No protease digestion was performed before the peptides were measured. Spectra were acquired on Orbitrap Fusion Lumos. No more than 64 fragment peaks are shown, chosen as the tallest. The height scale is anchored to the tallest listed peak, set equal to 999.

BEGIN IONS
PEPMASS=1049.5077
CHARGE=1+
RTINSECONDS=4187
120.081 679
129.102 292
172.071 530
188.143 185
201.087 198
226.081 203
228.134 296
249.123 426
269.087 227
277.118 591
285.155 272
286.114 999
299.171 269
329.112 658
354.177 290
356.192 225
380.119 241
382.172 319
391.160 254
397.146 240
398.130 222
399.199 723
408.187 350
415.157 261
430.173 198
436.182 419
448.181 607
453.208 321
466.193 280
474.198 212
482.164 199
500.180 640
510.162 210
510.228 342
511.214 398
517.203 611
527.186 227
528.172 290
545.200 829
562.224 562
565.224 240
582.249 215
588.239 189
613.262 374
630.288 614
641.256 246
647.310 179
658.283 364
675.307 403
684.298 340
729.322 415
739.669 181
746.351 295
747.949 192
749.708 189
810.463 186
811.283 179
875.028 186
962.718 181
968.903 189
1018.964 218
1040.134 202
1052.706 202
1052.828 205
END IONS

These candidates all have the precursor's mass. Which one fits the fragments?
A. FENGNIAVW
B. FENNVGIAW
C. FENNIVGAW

Choice A (FENGNIAVW).

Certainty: 0.99
Fragment matches:
F immonium	120.08
a2	249.12
b2	277.12
internal GNI	285.16
internal NGN	286.11
internal NIA	299.17
internal GNIA	356.19
b3	391.16
internal NGNI	399.20
internal ENGN	415.16
b4-H2O	430.17
b4	448.18
b5-NH3	545.20
b5	562.22
a6	647.31
b6-NH3	658.28
b6	675.31
b7-NH3	729.32
b7	746.35